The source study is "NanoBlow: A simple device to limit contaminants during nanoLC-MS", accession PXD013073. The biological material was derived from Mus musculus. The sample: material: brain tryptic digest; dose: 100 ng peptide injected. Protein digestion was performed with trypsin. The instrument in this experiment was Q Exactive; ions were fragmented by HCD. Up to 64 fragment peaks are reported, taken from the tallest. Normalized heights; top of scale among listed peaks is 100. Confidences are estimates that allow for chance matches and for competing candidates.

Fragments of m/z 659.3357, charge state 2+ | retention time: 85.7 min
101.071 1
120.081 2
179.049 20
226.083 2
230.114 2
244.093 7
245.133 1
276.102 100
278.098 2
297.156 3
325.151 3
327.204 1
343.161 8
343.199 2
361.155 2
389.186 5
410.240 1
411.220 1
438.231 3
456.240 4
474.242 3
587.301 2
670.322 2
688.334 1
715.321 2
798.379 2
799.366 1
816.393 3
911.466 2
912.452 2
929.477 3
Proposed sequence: M[+15.9949]QINDAKQPEK
How sure: 60%
Not ruled out: nothing close
Peak assignments:
101.071 1 imm. Q
120.081 2 unassigned
179.049 20 unassigned
226.083 2 unassigned
230.114 2 unassigned
244.093 7 unassigned
245.133 1 unassigned
276.102 100 b2
278.098 2 unassigned
297.156 3 unassigned
325.151 3 unassigned
327.204 1 unassigned
343.161 8 IND internal
343.199 2 unassigned
361.155 2 unassigned
389.186 5 b3
410.240 1 unassigned
411.220 1 unassigned
438.231 3 unassigned
456.240 4 y8-H2O++
474.242 3 unassigned
587.301 2 unassigned
670.322 2 unassigned
688.334 1 unassigned
715.321 2 unassigned
798.379 2 unassigned
799.366 1 b7-H2O
816.393 3 unassigned
911.466 2 y8-H2O
912.452 2 y8-NH3
929.477 3 y8